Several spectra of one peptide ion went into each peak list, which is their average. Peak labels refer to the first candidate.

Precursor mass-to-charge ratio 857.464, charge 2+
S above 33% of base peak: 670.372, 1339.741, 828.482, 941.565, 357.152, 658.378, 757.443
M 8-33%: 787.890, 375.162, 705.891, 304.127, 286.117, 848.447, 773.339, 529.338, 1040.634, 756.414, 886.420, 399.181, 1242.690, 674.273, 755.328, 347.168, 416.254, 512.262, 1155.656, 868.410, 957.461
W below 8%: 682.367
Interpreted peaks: {"416.254": "y3 +LQR", "529.338": "y4 +L", "658.378": "y5 +E", "757.443": "y6 +V", "828.482": "y7 +A", "941.565": "y8 +L", "1040.634": "y9 +V", "1155.656": "y10 +D", "1242.690": "y11 +S", "1339.741": "y12 +P", "670.372": "y12^2", "705.891": "y13^2 +A", "756.414": "y14^2 +T", "304.127": "b3 +MAT", "375.162": "b4 +A", "674.273": "b7 +PSD", "773.339": "b8 +V", "886.420": "b9 +L", "957.461": "b10 +A", "286.117": "b3-H2O", "357.152": "b4-H2O", "755.328": "b8-H2O", "868.410": "b9-H2O", "347.168": "a4", "848.447": "p-H2O^2", "399.181": "int(PSDV)", "512.262": "int(PSDVL)"}
Likeliest peptide: MATAPSDVLAVELLQR [secure, 99%]
Elemental formula: C74H128N20O24S; Bond coverage: 12 of 15

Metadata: Biological source: Zea mays. Peptide fragmentation: CID.